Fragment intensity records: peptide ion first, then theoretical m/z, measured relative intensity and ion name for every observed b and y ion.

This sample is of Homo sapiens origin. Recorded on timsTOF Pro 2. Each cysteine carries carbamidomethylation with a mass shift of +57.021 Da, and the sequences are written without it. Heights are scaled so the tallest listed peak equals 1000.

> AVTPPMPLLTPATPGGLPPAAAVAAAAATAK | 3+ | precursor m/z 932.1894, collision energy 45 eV
272.160 / 34 b3+ | 319.198 / 135 y3+ | 369.213 / 104 b4+ | 461.272 / 98 y5+ | 466.266 / 89 b5+ | 532.309 / 117 y6+ | 542.311 / 245 y13++ | 590.838 / 1000 y14++
597.307 / 71 b6+ | 603.346 / 245 y7+ | 674.383 / 135 y8+ | 752.928 / 261 y18++ | 773.452 / 184 y9+ | 807.443 / 101 b8+ | 844.489 / 166 y10+ | 887.497 / 37 y21++
915.526 / 31 y11+ | 920.527 / 114 b9+ | 938.020 / 77 y22++ | 986.563 / 34 y12+ | 1021.575 / 282 b10+ | 1083.616 / 279 y13+ | 1118.628 / 43 b11+ | 1180.668 / 485 y14+
1189.665 / 150 b12+ | 1262.204 / 34 y28++ | 1290.713 / 193 b13+ | 1293.753 / 64 y15+ | 1350.774 / 80 y16+ | 1387.765 / 31 b14+ | 1501.808 / 150 b16+ | 1504.848 / 71 y18+
1605.896 / 64 y19+ | 1614.892 / 34 b17+

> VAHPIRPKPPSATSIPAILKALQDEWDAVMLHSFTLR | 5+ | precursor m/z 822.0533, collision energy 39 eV
308.172 / 694 b3+ | 380.709 / 602 y6++ | 389.251 / 204 y3+ | 437.251 / 398 y7++ | 450.282 / 463 b8++ | 498.809 / 537 b9++ | 502.771 / 333 y8++ | 536.319 / 102 y4+
587.824 / 93 y10++ | 623.351 / 481 y5+ | 626.370 / 259 b12++ | 674.410 / 194 b6+ | 676.893 / 370 b13++ | 720.410 / 343 b14++ | 738.377 / 352 y12++ | 760.410 / 1000 y6+
771.462 / 361 b7+ | 776.952 / 426 b15++ | 802.898 / 93 y13++ | 825.478 / 537 b16++ | 860.996 / 593 b17++ | 873.494 / 120 y7+ | 899.557 / 259 b8+ | 917.539 / 621 b18++
924.441 / 444 y15++ | 974.081 / 481 b19++ | 980.983 / 435 y16++ | 1004.535 / 833 y8+ | 1016.501 / 537 y17++ | 1073.647 / 306 b21++ | 1080.549 / 565 y18++ | 1103.603 / 204 y9+
1130.189 / 380 b22++ | 1137.091 / 204 y19++ | 1174.640 / 241 y10+ | 1229.152 / 519 y21++ | 1277.678 / 685 y22++ | 1289.667 / 167 y11+ | 1352.780 / 93 b13+ | 1551.859 / 463 b29++
1552.896 / 407 b15+

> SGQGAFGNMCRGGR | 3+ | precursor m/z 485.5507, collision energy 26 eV
273.119 / 185 b3+ | 289.162 / 122 y3+ | 330.141 / 361 b4+ | 368.671 / 68 y6++ | 425.692 / 351 y7++ | 454.203 / 488 y8++ | 527.737 / 1000 y9++ | 563.256 / 112 y10++
591.766 / 742 y11++ | 655.796 / 68 y12++ | 684.306 / 400 y13++ | 719.311 / 244 b8+

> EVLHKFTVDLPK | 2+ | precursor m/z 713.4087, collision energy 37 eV
472.277 / 465 y4+ | 479.261 / 884 b4+ | 672.393 / 256 y6+ | 754.425 / 233 b6+ | 819.461 / 535 y7+ | 1069.568 / 279 b9+ | 1084.615 / 1000 y9+

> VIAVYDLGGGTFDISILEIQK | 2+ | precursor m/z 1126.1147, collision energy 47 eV
284.197 / 500 b3+ | 383.265 / 540 b4+ | 388.255 / 620 y3+ | 517.298 / 460 y4+ | 630.382 / 440 y5+ | 888.483 / 500 b9+ | 945.504 / 660 b10+ | 1046.552 / 200 b11+
1306.725 / 1000 y11+ | 1363.747 / 500 y12+ | 1420.768 / 640 y13+ | 1421.731 / 520 b14+ | 1477.790 / 460 y14+